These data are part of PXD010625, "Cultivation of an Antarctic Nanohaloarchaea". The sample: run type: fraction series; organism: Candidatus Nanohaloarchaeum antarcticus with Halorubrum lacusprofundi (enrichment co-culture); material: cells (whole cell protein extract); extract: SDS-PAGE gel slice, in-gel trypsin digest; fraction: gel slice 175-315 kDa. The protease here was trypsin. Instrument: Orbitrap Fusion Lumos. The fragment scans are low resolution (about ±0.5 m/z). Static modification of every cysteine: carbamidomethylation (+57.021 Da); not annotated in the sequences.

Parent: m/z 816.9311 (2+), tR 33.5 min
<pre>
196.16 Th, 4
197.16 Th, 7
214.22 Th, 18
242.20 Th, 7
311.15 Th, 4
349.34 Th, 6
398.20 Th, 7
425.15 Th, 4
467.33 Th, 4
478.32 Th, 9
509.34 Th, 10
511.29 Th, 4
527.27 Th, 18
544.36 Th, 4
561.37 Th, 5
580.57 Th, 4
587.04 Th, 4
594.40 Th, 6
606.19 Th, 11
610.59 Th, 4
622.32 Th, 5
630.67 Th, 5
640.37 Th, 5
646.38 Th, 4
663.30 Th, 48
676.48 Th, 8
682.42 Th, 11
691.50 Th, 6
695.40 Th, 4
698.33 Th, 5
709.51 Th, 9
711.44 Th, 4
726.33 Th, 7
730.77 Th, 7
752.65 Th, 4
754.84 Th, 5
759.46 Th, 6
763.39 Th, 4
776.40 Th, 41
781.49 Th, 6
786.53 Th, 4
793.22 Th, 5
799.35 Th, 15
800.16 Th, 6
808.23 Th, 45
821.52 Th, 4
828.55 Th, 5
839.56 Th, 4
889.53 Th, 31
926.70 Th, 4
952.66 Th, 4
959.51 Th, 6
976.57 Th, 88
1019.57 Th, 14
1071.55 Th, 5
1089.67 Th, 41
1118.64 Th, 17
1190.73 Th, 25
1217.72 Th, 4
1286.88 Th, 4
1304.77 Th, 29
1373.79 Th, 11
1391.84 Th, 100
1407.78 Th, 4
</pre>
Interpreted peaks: 349.34 [y3]; 478.32 [y4]; 606.19 [y5]; 663.30 [y6]; 776.40 [y7]; 889.53 [y8]; 976.57 [y9]; 1089.67 [y10]; 1190.73 [y11]; 1304.77 [y12]; 1391.84 [y13]; 242.20 [b2]; 544.36 [b5]; 646.38 [y6-17]; 759.46 [y7-17]; 959.51 [y9-17]; 1071.55 [y10-18]; 1286.88 [y12-18]; 1373.79 [y13-18]; 311.15 [b3-18]; 527.27 [b5-17]; 640.37 [b6-17]; 839.56 [b8-18]; 952.66 [b9-18]; 214.22 [a2]; 808.23 [precursor-18^2]
Candidate: QISNTLSLLGQESSR [secure, 99%]
Calculated monoisotopic mass: 1631.8479 Da
Error: -0.1 ppm
Matched intensity: 71%
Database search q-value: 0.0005
Order not shown by the fragments: Q1-I2, S13-R15